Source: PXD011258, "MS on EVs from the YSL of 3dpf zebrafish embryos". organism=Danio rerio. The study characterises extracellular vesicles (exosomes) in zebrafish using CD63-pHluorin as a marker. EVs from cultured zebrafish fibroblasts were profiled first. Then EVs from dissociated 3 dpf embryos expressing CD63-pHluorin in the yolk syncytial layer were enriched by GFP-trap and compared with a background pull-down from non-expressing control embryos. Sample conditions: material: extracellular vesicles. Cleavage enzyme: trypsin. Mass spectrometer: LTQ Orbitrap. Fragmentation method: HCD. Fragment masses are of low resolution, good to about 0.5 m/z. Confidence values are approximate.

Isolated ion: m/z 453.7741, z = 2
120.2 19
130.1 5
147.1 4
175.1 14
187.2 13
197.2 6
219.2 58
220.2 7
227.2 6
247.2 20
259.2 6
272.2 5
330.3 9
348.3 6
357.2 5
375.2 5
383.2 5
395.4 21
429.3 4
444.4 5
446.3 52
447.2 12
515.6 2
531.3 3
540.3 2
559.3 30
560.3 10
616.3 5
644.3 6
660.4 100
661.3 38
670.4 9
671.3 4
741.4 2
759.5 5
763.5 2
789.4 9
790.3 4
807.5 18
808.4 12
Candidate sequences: {"VFTIGITR": 0.99}
PTMs: none
Bond coverage: 5 of 7
Species: Danio rerio
Neutral mass: 905.534 Da
Peak annotations: 120.2 (imm F) | 175.1 (y1) | 219.2 (a2) | 247.2 (b2) | 259.2 (y2-NH3) | 330.3 (b3-H2O) | 348.3 (b3) | 395.4 (y7-H2O^2+) | 429.3 (y4-NH3) | 446.3 (y4) | 447.2 (y4 iso1) | 559.3 (y5) | 560.3 (y5 iso1) | 660.4 (y6) | 661.3 (y6 iso1) | 789.4 (y7-H2O) | 790.3 (y7-H2O iso1) | 807.5 (y7) | 808.4 (y7 iso1)